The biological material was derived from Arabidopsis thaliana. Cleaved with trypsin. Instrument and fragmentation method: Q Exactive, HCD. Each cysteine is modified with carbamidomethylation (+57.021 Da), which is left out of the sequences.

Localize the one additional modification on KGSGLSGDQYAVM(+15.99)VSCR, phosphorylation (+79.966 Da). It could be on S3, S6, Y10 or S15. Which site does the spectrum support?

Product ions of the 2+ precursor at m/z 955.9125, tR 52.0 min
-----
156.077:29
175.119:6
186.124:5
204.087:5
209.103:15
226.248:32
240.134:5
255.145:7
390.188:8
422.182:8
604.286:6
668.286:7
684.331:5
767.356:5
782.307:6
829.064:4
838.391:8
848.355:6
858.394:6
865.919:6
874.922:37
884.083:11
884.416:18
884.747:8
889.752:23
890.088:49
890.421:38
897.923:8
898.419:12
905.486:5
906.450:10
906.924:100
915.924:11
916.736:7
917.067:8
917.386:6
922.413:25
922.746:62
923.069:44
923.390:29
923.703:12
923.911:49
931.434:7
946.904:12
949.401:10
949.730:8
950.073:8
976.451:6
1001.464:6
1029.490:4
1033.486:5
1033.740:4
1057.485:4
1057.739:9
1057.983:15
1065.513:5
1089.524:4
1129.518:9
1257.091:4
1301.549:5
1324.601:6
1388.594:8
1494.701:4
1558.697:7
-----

The ion evidence from y12 at 1388.594 and y14 at 1558.697 matches a modified S3 and not a modification on S6. There is a fit between y9 at 1129.518, y12 at 1388.594 and y14 at 1558.697 and S3, and none between y9 at 1129.518, y12 at 1388.594 and y14 at 1558.697 and Y10. Judged by y7 at 838.391, y9 at 1129.518 and y12 at 1388.594, the fit is to S3 and not to S15. It is on S3, making the peptide KGS(+79.97)GLSGDQYAVM(+15.99)VSCR.

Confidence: 0.95
Peak identities:
175.119  y1
422.182  y3
668.286  y5
767.356  y6
838.391  y7
1001.464  y8
1129.518  y9
1388.594  y12
1558.697  y14
186.124  b2
782.307  b8
604.286  y5-CH4SO
1065.513  y9-CH4SO
1324.601  y12-CH4SO
1494.701  y14-CH4SO
255.145  b3-H3PO4
684.331  b8-H3PO4
906.924  p-H3PO4++
923.911  p-CH4SO++
946.904  p-H2O++